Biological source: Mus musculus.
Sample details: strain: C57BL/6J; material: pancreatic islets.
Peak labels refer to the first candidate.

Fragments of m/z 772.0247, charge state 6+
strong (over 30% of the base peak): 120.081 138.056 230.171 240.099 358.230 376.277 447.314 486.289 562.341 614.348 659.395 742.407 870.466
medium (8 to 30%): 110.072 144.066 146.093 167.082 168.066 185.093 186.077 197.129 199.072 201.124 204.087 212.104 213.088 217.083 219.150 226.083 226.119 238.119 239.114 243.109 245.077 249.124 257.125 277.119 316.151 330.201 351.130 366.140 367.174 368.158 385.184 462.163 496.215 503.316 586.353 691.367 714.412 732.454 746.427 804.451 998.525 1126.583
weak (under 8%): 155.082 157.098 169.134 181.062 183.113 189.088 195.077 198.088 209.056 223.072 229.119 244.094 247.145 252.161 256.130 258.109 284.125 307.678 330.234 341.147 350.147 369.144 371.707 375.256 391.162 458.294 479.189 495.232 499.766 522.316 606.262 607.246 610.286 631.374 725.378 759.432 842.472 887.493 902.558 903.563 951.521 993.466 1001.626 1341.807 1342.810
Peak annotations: none made
Top candidate: unknown
Neutral mass: 4626.105 Da